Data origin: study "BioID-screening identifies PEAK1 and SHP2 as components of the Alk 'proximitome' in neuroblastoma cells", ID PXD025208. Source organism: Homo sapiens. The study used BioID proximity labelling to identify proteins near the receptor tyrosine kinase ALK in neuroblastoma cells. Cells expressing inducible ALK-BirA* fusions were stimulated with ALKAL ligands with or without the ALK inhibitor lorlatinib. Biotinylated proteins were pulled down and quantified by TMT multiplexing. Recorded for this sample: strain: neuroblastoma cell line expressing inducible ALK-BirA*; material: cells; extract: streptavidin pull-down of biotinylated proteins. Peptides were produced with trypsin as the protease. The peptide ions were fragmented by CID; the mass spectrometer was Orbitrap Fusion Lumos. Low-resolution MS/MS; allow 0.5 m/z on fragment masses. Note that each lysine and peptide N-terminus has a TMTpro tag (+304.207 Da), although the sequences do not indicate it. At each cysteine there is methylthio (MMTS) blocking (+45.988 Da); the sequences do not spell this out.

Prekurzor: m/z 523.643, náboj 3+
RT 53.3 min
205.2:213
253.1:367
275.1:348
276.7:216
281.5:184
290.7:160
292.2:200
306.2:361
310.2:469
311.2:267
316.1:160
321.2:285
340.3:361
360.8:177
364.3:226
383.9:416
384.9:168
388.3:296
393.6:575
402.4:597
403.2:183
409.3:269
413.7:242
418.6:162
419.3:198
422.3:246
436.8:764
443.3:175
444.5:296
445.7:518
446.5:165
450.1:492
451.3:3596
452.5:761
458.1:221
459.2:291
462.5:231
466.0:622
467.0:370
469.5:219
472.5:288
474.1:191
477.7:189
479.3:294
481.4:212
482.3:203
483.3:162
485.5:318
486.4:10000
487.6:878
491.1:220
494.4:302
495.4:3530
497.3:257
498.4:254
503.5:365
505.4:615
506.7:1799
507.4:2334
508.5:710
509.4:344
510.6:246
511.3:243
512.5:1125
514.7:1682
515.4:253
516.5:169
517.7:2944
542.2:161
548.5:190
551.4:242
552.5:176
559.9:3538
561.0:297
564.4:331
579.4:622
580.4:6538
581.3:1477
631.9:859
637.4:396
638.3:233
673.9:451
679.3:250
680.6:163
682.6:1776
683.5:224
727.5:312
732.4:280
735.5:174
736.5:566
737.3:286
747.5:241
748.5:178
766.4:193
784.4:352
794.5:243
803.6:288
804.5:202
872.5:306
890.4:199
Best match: ANELASVEK (95%)
Formula: C56[13C]14H119N13[15N]4O22
Explained intensity: 49%
Protein match: Guanine nucleotide exchange protein SMCR8 (SMCR8, Q8TEV9)
Organism: Homo sapiens
Observed mass: 1567.907 Da
Peak labels: 451.3 y1 | 580.4 y2 | 732.4 b4 | 803.6 b5 | 495.4 b7^2+ | 559.9 b8^2+ | 486.4 b7-H2O^2+ | 517.7 parent-H2O^3+ | 452.5 y1 iso1 | 581.3 y2 iso1